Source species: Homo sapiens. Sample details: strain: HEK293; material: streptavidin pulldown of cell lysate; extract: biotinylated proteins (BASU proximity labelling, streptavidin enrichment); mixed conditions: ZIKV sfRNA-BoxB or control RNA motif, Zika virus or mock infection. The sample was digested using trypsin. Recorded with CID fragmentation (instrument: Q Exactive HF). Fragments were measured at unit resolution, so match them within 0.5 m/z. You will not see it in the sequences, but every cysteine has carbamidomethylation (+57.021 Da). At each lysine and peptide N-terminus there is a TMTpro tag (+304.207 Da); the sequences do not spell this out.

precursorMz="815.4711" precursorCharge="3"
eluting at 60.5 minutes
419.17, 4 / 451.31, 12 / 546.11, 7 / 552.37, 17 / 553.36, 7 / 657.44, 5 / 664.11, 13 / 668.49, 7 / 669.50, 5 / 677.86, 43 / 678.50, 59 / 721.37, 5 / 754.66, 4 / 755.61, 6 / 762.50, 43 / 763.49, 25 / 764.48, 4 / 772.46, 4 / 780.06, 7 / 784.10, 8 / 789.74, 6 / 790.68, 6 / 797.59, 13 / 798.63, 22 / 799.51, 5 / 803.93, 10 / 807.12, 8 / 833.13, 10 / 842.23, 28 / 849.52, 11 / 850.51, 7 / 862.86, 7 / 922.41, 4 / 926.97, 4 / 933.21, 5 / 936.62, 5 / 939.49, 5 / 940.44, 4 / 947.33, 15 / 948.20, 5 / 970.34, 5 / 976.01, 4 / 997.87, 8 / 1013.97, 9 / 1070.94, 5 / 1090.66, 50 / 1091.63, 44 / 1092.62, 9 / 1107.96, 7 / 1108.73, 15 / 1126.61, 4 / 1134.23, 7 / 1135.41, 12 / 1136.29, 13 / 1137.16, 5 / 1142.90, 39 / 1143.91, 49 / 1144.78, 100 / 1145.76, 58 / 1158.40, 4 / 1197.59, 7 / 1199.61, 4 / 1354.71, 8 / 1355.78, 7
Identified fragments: 451.31: y1 +K | 552.37: y2 +T | 762.50: y4 +PI | 849.52: y5 +S | 936.62: y6 +S | 1090.66: y8 +PG | 1013.97: y15^2+ | 419.17: b1 +N | 721.37: b4 +SSQ | 922.41: b7 +SGG | 1354.71: b8 +K | 677.86: b8^2+ | 798.63: b11^2+ +PGS | 842.23: b12^2+ +S | 947.33: b14^2+ +PI | 833.13: b12-H2O^2+ | 553.36: y2 M+1 | 763.49: y4 M+1 | 850.51: y5 M+1 | 1091.63: y8 M+1 | 1355.78: b8 M+1
Potential peptides: {"NSSQSGGKPGSSPITK": "almost certain, 99%"}
Elemental formula: C86[13C]21H181N23[15N]6O34
Mass error: +2.5 ppm
Bonds covered: 9 of 15
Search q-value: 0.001
From protein: Mediator of RNA polymerase II transcription subunit 1 (MED1, Q15648)
Neutral mass: 2443.391 Da
Residues the ladder does not order: S2-Q4, S5-G7, P9-G10, P13-I14